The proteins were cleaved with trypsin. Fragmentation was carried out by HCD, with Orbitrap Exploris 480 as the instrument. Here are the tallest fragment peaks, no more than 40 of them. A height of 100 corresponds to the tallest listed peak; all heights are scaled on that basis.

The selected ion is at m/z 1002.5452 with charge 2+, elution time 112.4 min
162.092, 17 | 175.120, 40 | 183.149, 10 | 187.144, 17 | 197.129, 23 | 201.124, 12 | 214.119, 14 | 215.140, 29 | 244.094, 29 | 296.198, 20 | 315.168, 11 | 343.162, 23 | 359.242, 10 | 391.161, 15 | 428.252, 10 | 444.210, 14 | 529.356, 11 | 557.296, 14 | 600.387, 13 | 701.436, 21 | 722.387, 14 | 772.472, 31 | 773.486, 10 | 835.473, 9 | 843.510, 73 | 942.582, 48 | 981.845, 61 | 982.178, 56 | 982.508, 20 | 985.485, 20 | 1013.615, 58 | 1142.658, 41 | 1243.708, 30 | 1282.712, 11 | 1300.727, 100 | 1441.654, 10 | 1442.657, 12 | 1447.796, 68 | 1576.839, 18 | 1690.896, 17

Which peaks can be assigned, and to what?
[(175.120, "y1+"), (359.242, "y3+"), (600.387, "y6+"), (701.436, "y7+"), (772.472, "y8+"), (843.510, "y9+"), (942.582, "y10+"), (1013.615, "y11+"), (1142.658, "y12+"), (1243.708, "y13+"), (1300.727, "y14+"), (1447.796, "y15+"), (1576.839, "y16+"), (1690.896, "y17+"), (215.140, "b2+"), (428.252, "b4+"), (557.296, "b5+"), (1282.712, "y14-H2O+"), (197.129, "b2-H2O+"), (296.198, "b3-H2O+"), (187.144, "a2+"), (201.124, "int(TV)"), (214.119, "int(VN)"), (244.094, "int(NE)"), (315.168, "int(TVN)"), (343.162, "int(VNE)"), (391.161, "int(NEF)"), (444.210, "int(TVNE)")]

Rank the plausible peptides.
ITVNEFGTEAVAATAGILAR 0.99